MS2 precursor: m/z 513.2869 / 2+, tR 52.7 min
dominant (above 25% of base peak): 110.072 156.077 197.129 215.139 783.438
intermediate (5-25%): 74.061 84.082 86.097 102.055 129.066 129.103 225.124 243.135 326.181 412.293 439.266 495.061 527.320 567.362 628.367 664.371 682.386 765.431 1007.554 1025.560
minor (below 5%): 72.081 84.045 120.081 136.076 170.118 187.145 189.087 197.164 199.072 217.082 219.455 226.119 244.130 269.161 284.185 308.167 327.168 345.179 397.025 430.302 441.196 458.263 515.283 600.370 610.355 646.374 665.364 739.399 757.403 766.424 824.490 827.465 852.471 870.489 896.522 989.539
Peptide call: EITDKLGLH
Est. probability: 99%
Calculated monoisotopic mass: 1024.5553 Da
Explained intensity: 76%
Backbone bonds with an ion: 8 of 8
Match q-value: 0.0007
Observed mass: 1024.559 Da
Order taken from the database: none
Assignments: 156.077 is y1, 269.161 is y2, 326.181 is y3, 439.266 is y4, 567.362 is y5, 284.185 is y5(2+), 682.386 is y6, 783.438 is y7, 896.522 is y8, 243.135 is b2, 757.403 is b7, 870.489 is b8, 664.371 is y6-18, 665.364 is y6-17, 765.431 is y7-18, 225.124 is b2-18, 441.196 is b4-18, 739.399 is b7-18, 102.055 is a1, 215.139 is a2, 1025.560 is parent, 189.087 is int. TD-28, 199.072 is int. TD-18, 217.082 is int. TD, 244.130 is int. DK, 327.168 is int. TDK-18, 345.179 is int. TDK, 412.293 is int. KLGL, 458.263 is int. ITDK, 74.061 is T immonium, 84.045 is E-18 immonium, 84.082 is K-17 immonium, 86.097 is L/I immonium, 110.072 is H immonium

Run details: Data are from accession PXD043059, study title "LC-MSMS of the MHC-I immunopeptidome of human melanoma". Origin (species): Homo sapiens. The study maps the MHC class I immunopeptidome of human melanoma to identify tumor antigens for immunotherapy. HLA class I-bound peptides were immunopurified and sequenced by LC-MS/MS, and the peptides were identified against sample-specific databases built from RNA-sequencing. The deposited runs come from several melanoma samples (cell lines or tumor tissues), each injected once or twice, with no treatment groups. Sample conditions: extract: MHC class I immunoprecipitated peptides. The workflow contained no protease digestion step. The spectra were recorded on orbitrap.